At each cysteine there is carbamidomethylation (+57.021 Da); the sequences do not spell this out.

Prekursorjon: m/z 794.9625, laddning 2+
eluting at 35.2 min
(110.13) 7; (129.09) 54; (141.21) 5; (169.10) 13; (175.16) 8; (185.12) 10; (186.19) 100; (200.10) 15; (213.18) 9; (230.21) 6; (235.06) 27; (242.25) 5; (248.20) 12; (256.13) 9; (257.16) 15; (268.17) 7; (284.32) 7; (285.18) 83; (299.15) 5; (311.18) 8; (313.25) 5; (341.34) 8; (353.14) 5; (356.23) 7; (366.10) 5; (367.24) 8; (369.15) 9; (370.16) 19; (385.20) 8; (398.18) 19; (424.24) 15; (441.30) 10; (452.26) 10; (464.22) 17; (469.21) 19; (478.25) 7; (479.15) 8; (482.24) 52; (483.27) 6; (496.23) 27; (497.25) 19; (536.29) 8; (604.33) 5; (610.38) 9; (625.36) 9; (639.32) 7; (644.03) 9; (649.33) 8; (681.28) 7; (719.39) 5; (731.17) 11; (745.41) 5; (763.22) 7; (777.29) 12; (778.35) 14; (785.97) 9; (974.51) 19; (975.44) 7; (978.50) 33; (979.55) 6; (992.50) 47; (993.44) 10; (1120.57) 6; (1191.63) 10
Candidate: GQVLAKPGS(fo)IKPHTK, probability 85%
Mods: formylation on S9 | Mass error: +0.5 ppm | Intensity explained: 61% | Cleavages seen: 9 of 14
Interpreted peaks:
248.20  y(2) +TK
385.20  y(3) +H
482.24  y(4) +P
610.38  y(5) +K
992.50  y(9)
1120.57  y(10) +K
1191.63  y(11) +A
186.19  b(2) +GQ
285.18  b(3) +V
398.18  b(4) +L
469.21  b(5) +A
979.55  b(10)
129.09  y(1)-H2O
230.21  y(2)-H2O
464.22  y(4)-H2O
974.51  y(9)-H2O
644.03  y(12)-H2O++
169.10  b(2)-NH3
268.17  b(3)-NH3
452.26  b(5)-NH3
257.16  a(3)
370.16  a(4)
441.30  a(5)
785.97  precursor-H2O++
110.13  immonium H
483.27  y(4) isotope
993.44  y(9) isotope

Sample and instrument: The enzyme used for digestion was trypsin. The measurements were made on Orbitrap Fusion Lumos. Fragments were measured at unit resolution, so match them within 0.5 m/z.